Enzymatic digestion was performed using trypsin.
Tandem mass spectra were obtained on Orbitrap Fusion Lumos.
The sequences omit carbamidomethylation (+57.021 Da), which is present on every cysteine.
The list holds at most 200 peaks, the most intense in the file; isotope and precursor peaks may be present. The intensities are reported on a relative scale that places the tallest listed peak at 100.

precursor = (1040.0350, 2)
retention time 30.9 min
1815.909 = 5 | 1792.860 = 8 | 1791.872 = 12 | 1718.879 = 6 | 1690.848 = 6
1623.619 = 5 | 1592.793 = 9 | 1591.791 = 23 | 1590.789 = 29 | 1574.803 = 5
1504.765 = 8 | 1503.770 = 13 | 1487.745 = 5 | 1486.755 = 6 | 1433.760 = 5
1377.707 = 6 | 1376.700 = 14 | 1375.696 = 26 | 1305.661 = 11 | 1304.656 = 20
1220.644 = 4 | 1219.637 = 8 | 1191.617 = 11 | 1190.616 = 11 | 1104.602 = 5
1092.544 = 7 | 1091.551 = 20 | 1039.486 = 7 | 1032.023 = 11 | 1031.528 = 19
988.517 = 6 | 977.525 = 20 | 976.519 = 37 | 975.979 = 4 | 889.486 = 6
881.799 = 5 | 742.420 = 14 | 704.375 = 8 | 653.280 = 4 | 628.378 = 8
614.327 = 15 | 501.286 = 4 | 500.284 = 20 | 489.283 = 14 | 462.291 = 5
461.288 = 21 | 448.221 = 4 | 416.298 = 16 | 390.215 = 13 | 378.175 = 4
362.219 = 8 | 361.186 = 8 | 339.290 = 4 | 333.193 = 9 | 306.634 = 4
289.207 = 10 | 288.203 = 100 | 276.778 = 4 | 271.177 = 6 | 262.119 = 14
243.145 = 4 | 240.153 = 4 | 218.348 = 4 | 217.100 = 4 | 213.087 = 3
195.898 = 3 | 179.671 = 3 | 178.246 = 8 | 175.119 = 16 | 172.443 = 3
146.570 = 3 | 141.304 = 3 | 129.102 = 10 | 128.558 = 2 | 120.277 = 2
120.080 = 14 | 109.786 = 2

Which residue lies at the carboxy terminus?
That is arginine (R).

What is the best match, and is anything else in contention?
{"KGGFVSQANVDSFKNPDIR": "very strong, 99%"}

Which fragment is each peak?
  175.119 y1
  288.203 y2
  500.284 y4
  614.327 y5
  742.420 y6
  889.486 y7
  976.519 y8
  1091.551 y9
  1190.616 y10
  1304.656 y11
  1375.696 y12
  1503.770 y13
  1590.789 y14
  975.979 y18(2+)
  243.145 b3
  390.215 b4
  489.283 b5
  704.375 b7
  988.517 b10
  1791.872 b17
  271.177 y2-NH3
  362.219 a4
  461.288 a5
  1031.528 parent-NH3(2+)
  213.087 PD internal
  262.119 GGF internal
  361.186 GGFV internal
  120.080 imm. F
  289.207 y2 M+1
  462.291 a5 M+1
  501.286 y4 M+1
  977.525 y8 M+1
  1032.023 parent-NH3(2+) M+1
  1191.617 y10 M+1
  1305.661 y11 M+1
  1376.700 y12 M+1
  1377.707 y12 M+2
  1504.765 y13 M+1
  1591.791 y14 M+1
  1592.793 y14 M+2

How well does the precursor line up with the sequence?
m/z calculated: 1040.0345. Resulting error: +0.5 ppm.

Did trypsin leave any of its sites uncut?
Uncut after K1 and K14; total 2.

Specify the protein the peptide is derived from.
Multifunctional fusion protein (secD, A0A2G8I9Q0), residues 789 to 807 (other genes whose proteins hold it: 1).

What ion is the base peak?
Assignment for m/z 288.203: y2, i.e. the last 2 residues (IR), charge 1+.